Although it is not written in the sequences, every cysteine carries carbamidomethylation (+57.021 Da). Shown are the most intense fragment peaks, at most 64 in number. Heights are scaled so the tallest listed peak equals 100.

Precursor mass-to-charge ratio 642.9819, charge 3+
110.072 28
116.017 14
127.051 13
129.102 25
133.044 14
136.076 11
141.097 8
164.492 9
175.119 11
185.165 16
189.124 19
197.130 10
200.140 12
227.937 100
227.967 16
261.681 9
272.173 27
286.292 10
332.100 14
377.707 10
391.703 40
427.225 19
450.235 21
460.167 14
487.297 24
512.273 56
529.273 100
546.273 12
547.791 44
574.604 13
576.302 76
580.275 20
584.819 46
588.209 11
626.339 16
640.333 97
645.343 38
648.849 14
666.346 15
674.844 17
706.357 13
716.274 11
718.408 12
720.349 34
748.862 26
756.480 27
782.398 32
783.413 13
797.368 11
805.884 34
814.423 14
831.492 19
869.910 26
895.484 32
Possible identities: {"M(+15.99)REIVHIQAGQCGNQIG": "tentative", "M(+15.99)REIVHLQAGQCGNQIG": "tentative"}
I/L variants: identical fragment masses.
Peaks accounted for for the leading candidate:
- immonium H, 110.072
- immonium C(cam), 133.044
- y(2), 189.124
- b(6)(2+), 391.703
- b(8)(2+), 512.273
- b(4), 546.273
- b(9)(2+), 547.791
- b(10)(2+), 576.302
- b(11)(2+), 640.333
- b(5), 645.343
- b(12)(2+), 720.349
- b(13)(2+), 748.862
- b(6), 782.398
- b(14)-17(2+), 797.368
- b(14)(2+), 805.884
- b(15)(2+), 869.910
- b(7), 895.484

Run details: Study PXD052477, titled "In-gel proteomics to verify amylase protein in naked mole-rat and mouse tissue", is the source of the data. Species listed for the study: Mus musculus and Heterocephalus glaber. The sample: extract: in-gel tryptic digest. Protease for the digest: trypsin. Fragmentation: HCD; instrument: Orbitrap Exploris 480.